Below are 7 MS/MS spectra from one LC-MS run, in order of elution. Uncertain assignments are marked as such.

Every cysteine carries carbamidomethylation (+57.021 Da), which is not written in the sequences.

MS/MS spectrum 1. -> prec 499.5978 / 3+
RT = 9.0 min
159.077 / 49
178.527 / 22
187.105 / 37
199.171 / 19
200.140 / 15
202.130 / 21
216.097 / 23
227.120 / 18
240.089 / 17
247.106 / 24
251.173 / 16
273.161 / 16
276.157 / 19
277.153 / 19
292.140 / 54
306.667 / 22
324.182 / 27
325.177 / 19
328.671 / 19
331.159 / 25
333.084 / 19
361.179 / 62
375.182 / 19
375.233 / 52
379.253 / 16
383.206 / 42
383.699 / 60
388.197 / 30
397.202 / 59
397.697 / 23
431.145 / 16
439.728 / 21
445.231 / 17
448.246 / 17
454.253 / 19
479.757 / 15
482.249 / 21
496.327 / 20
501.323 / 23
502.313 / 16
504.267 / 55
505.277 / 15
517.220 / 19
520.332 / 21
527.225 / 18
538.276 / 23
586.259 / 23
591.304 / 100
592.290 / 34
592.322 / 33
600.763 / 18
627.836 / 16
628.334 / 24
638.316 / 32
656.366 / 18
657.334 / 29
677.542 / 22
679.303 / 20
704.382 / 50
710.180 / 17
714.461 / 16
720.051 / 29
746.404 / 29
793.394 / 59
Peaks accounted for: 375.23 -> y3 +LSR | 591.30 -> y5 +SE | 704.38 -> y6 +L | 627.84 -> y10++ | 328.67 -> b5++ | 793.39 -> b6 +H | 397.20 -> b6++ | 638.32 -> b5-H2O | 388.20 -> b6-H2O++ | 445.23 -> b7-NH3++ | 628.33 -> y10++ isotope
Peptide: ELRQEHLSELSR (90%)
Calculated monoisotopic mass: 1495.7743 Da | Bond coverage: 5 of 11 | Residues the ladder does not order: E1-L2, R3-E5, S8-E9, L10-R12

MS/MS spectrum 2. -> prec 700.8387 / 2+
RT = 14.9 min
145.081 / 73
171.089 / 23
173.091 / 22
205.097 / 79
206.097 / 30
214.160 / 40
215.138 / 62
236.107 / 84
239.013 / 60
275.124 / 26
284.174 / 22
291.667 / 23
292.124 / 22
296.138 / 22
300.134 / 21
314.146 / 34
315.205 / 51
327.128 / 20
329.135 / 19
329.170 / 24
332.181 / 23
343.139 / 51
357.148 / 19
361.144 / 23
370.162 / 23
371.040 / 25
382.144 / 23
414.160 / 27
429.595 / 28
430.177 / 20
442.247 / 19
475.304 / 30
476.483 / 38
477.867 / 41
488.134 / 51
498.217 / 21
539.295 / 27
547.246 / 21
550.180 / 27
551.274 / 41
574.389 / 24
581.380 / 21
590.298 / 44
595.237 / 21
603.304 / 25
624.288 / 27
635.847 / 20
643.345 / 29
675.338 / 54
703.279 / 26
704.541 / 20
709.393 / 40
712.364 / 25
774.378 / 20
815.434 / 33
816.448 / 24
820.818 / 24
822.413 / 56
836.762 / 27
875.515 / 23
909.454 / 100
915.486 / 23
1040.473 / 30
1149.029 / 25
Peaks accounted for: 675.34 -> y7 | 822.41 -> y8 +F | 909.45 -> y9 +S | 205.10 -> b2 +GF | 292.12 -> b3 +S | 329.17 -> y7-H2O++ | 361.14 -> b4-H2O | 206.10 -> b2 isotope
Peptide: GFSSLSFTSAPGSR (90%)
Calculated monoisotopic mass: 1399.6732 Da | Bond coverage: 5 of 13 | Residues the ladder does not order: G1-F2, S4-L5, T8-R14

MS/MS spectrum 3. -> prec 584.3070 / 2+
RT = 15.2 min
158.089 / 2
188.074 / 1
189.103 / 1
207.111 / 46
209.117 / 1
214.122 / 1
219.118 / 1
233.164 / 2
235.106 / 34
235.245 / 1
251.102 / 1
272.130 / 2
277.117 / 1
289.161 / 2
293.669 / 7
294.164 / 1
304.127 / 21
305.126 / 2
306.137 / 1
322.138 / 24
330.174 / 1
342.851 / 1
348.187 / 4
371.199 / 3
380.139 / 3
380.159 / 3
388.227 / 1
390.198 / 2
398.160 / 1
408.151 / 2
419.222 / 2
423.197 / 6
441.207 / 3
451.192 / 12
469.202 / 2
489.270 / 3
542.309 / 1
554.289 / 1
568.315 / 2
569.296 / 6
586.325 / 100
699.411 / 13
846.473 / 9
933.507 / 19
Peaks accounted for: 289.16 -> y2 +NR | 388.23 -> y3 +V | 489.27 -> y4 +T | 586.33 -> y5 +P | 293.67 -> y5++ | 699.41 -> y6 +I | 846.47 -> y7 +F | 933.51 -> y8 +S | 235.11 -> b2 +AY | 322.14 -> b3 +S | 469.20 -> b4 +F | 158.09 -> y1-NH3 | 272.13 -> y2-NH3 | 371.20 -> y3-NH3 | 568.32 -> y5-H2O | 569.30 -> y5-NH3 | 304.13 -> b3-H2O | 451.19 -> b4-H2O | 207.11 -> a2 | 441.21 -> a4 | 251.10 -> internal-YS | 348.19 -> internal-SFI
Peptide: AYSFIPTVNR (99%)
Calculated monoisotopic mass: 1166.6084 Da | Bond coverage: 7 of 9 | Residues the ladder does not order: A1-Y2, N9-R10

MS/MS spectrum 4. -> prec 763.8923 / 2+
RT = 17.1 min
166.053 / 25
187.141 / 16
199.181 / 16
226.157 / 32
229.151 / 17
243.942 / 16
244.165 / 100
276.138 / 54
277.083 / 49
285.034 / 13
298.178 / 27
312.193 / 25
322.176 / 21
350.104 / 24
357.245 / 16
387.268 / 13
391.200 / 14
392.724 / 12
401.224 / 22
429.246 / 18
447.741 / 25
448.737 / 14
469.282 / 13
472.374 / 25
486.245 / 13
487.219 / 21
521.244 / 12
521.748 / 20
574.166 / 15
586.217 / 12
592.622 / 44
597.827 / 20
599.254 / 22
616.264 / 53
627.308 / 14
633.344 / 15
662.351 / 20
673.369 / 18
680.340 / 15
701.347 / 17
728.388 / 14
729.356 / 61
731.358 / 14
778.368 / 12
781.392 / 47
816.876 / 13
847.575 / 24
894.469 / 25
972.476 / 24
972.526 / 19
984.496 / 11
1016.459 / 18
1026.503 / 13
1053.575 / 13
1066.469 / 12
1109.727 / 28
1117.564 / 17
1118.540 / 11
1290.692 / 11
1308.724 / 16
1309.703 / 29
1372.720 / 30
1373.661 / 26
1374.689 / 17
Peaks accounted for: -
Peptide: unassigned

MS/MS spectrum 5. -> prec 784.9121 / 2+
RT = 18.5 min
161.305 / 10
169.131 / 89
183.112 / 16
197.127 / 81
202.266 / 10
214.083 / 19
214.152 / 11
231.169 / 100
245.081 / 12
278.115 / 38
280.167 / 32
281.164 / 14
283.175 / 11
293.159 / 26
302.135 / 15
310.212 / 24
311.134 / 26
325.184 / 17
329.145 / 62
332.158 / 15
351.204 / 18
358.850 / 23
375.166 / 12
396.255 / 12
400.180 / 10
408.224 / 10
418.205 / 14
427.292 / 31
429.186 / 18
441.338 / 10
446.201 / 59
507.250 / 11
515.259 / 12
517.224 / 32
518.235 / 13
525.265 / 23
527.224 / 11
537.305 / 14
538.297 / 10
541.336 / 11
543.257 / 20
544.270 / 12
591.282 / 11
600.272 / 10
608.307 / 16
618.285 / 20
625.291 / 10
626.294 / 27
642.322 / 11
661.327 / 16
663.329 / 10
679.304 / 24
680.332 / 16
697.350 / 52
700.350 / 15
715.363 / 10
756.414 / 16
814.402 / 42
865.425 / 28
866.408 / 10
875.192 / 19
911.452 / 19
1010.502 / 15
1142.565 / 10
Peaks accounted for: 231.17 -> y2 +IV | 427.29 -> y4 +PV | 541.34 -> y5 +N | 329.15 -> b3 +EAQ | 525.27 -> b5 +PV | 697.35 -> b7 +TA | 865.43 -> b9 +PA | 1142.57 -> b11 +YN | 311.13 -> b3-H2O | 507.25 -> b5-H2O | 608.31 -> b6-H2O | 680.33 -> b7-NH3 | 1010.50 -> b10-H2O | 310.21 -> internal-PVI | 325.18 -> internal-QPV | 332.16 -> internal-PAY | 375.17 -> internal-YNP | 446.20 -> internal-PAYN | 537.31 -> internal-PVTAPA | 543.26 -> internal-PAYNP | 642.32 -> internal-PAYNPV
Peptide: EAQPVTAPAYNPVIV (99%)
Calculated monoisotopic mass: 1567.8246 Da | Bond coverage: 7 of 14 | Residues the ladder does not order: E1-Q3, P4-V5, T6-A7, P8-A9, P12-V13, I14-V15

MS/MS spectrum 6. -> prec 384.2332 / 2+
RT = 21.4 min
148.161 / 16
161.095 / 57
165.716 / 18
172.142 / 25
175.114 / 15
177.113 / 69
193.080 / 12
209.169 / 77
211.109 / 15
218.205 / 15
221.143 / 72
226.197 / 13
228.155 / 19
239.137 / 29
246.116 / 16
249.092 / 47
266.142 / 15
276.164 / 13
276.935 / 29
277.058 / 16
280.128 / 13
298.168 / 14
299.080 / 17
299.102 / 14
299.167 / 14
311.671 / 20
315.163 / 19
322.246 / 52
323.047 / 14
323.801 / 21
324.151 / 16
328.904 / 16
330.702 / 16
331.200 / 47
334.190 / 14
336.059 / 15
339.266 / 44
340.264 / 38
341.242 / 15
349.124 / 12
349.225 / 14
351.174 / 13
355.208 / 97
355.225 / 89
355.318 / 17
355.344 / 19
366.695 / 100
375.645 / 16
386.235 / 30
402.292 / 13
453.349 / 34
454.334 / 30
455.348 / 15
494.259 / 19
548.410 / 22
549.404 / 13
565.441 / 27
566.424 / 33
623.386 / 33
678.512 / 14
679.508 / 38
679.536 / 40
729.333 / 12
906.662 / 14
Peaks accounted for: -
Peptide: unidentified

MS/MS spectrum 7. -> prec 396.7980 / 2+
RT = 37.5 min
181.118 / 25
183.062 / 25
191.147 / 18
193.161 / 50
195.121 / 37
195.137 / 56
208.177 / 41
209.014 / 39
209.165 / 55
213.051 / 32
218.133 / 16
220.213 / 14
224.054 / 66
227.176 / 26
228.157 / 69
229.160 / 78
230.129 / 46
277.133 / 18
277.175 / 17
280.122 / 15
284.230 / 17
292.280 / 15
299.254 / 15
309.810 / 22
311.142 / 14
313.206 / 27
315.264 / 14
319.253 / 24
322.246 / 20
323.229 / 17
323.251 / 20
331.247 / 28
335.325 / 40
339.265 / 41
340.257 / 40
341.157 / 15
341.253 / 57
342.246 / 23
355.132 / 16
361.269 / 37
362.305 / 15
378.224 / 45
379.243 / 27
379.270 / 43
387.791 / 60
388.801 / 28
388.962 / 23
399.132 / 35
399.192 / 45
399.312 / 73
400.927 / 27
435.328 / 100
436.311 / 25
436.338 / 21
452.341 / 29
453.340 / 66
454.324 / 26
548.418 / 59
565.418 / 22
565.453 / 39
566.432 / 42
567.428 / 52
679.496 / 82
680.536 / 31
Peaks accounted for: -
Peptide: no reliable match

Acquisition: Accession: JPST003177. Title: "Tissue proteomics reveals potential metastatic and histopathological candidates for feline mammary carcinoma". The peptides come from proteins digested with trypsin.